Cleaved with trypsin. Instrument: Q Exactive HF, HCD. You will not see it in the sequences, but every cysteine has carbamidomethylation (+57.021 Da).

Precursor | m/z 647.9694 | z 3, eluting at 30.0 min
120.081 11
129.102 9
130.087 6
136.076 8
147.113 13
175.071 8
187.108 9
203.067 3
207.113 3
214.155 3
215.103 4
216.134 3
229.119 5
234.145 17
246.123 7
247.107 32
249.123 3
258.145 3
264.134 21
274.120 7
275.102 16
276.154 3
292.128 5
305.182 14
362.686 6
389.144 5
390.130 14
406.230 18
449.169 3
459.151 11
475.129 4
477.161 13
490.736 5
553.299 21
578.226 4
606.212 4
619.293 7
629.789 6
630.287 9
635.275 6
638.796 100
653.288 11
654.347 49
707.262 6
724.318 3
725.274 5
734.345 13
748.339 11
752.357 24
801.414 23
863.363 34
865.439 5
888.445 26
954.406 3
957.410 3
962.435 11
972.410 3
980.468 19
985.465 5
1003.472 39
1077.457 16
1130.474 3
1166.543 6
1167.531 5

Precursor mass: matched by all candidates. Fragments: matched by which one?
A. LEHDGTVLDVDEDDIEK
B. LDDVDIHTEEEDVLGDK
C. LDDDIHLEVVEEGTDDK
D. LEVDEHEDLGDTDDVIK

Selected: A, LEHDGTVLDVDEDDIEK.

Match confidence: 99%
Peak labels: y_7 863.363; b_7 752.357; b_9 980.468; y_9 1077.457; y_1 147.113; b_7-H2O 734.345; y_6 748.339; y_8 962.435; b_6 653.288; y_1-H2O 129.102; y_5 619.293; y_1-NH3 130.087; b_6-H2O 635.275; b_8 865.439; b_9++ 490.736; internal DEDD 475.129; y_2-H2O 258.145; y_2 276.154
Likely interfering peptide: QYDSFTFTASK [z=2] - y_2 234.145; b_2 292.128; y_3 305.182; y_4 406.230; y_5 553.299; y_6 654.347; y_7 801.414; y_8 888.445; y_9 1003.472